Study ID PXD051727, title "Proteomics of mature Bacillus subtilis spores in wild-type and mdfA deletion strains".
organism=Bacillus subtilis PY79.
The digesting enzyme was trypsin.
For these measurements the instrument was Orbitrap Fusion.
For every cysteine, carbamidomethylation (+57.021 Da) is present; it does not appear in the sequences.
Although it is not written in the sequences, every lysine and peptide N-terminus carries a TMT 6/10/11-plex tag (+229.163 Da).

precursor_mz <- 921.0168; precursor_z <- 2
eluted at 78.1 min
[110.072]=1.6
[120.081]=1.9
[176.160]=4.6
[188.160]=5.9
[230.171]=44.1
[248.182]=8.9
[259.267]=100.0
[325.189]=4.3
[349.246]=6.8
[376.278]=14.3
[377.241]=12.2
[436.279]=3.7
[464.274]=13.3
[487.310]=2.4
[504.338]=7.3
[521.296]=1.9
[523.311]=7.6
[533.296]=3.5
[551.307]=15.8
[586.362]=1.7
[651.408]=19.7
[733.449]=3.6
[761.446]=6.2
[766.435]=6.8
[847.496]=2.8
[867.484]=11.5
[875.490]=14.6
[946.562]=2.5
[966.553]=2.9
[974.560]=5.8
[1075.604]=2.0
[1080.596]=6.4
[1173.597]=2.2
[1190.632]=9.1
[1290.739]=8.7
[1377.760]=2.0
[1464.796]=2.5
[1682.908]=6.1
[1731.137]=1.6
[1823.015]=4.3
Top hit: FSSPLNVTDFQK
Confidence: confident, 99%
Modifications: only the fixed ones
Neutral mass: 1840.019 Da
Order not shown by the fragments: P4-L5
Identified fragments:
| m/z | ion |
|---|---|
| 230.171 | tag ion |
| 651.408 | y3 |
| 551.307 | b3 |
| 875.490 | b6 |
| 376.278 | y1 |
| 464.274 | b2 |
| 377.241 | b1 |
| 867.484 | y5 |
| 1190.632 | b9 |
| 1290.739 | y9 |
| 523.311 | a3 |
| 504.338 | y2 |
| 766.435 | y4 |
| 349.246 | a1 |
| 1080.596 | y7 |
| 761.446 | b5 |
| 974.560 | b7 |
| 325.189 | internal PLN |
| 436.279 | a2 |
| 733.449 | a5 |
| 533.296 | b3-H2O |
| 966.553 | y6 |
| 847.496 | a6 |
| 946.562 | a7 |
| 1464.796 | y11 |
| 487.310 | y2-NH3 |
| 1173.597 | b9-NH3 |
| 1377.760 | y10 |
| 1075.604 | b8 |
| 120.081 | imm F |